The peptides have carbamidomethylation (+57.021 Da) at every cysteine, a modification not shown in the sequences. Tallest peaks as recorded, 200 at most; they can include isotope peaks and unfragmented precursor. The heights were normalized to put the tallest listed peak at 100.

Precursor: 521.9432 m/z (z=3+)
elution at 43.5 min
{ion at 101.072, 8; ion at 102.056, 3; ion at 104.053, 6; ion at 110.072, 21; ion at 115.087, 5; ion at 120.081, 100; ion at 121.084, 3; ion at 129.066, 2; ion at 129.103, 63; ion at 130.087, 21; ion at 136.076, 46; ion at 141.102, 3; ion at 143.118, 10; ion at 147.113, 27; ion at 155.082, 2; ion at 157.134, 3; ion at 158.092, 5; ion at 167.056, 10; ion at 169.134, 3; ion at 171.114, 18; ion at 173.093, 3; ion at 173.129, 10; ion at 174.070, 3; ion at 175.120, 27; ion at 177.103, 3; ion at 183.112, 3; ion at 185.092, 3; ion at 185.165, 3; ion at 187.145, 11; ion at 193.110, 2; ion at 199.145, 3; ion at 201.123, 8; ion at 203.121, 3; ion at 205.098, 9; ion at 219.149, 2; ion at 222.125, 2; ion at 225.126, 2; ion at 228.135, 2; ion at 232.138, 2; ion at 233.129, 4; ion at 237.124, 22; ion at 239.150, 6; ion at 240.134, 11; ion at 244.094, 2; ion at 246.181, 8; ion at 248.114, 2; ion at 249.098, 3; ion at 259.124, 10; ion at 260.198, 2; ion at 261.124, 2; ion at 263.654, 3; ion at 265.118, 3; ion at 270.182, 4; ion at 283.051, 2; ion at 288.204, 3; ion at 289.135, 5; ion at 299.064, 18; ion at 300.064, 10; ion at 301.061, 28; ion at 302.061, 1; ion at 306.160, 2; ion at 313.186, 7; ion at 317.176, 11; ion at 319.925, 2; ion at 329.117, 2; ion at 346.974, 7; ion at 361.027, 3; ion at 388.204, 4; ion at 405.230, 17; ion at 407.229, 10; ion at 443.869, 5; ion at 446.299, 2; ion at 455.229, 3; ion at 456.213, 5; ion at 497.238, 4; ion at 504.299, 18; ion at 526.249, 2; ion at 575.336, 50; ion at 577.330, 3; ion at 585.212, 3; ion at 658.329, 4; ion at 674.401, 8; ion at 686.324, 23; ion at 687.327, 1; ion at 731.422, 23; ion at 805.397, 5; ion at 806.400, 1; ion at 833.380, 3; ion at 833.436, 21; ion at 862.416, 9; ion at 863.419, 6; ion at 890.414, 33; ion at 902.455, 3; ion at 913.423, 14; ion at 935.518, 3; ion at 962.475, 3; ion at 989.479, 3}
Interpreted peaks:
175.120,y1 +R
306.160,y2 +M
405.230,y3 +V
203.121,y3^2
504.299,y4 +V
575.336,y5 +A
674.401,y6 +V
731.422,y7 +G
935.518,y9 +GF
686.324,b7
833.380,b8 +F
890.414,b9 +G
989.479,b10 +V
158.092,y1-NH3
289.135,y2-NH3
388.204,y3-NH3
658.329,a7
805.397,a8
862.416,a9
228.135,GVA internal
270.182,VAV internal
102.056,imm. E
104.053,imm. M
120.081,imm. F
121.084,imm. F 13C
687.327,b7 13C
806.400,a8 13C
863.419,a9 13C
Candidates, best first:
  GRNEATGFGVAVVMR	99%
Modifications: none; Elemental formula: C66H110N22O20S; Calculated mass: 1562.7987 Da; Cleavages seen: 9 of 14; Order taken from the database: G1-T6

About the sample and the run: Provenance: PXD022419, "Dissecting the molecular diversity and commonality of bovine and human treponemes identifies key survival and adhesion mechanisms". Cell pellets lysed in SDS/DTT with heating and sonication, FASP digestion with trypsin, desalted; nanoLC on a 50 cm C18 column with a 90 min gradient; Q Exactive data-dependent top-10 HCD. Conditions of this sample: material: cell pellet. The digest was prepared with trypsin. These spectra were measured on Q Exactive.